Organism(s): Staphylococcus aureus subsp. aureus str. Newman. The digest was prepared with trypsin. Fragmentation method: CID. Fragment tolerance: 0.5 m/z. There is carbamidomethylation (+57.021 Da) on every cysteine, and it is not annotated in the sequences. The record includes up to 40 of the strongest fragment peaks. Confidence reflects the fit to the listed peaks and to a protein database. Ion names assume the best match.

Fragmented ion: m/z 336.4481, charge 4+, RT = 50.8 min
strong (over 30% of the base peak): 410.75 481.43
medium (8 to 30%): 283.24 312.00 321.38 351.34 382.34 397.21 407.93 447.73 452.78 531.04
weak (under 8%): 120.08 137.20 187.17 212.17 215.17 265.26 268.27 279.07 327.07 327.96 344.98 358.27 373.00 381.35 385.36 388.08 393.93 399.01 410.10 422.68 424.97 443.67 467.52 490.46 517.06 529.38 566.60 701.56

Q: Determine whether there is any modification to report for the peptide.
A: Yes. What should be reported: a heavy SILAC label on K12.

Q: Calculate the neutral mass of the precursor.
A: With 1.00728 as the proton mass, (m/z − 1.00728) × 4 = 1341.763 Da.

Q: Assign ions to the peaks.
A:
212.17	y2+ +GK(+8)
283.24	y3+ +A
382.34	y4+ +V
529.38	y5+ +F
490.46	y9++
410.75	y11+++ +LH
701.56	b6+
351.34	b6++
407.93	b7++ +I
481.43	b8++ +F
531.04	b9++ +V
397.21	b11+++ +AG
137.20	y1-H2O+
321.38	b8+++ or y9-H2O+++
120.08	immonium F

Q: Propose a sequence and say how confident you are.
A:
1. ILHAEHIFVAGK(+8)	near certain

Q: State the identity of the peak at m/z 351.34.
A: At m/z 351.34 the ion is b6++, which denotes the first 6 residues (ILHAEH), charge 2+.

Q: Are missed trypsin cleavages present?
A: No missed cleavages.

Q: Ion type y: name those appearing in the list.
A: y2, y3, y4, y5, y9 and y11.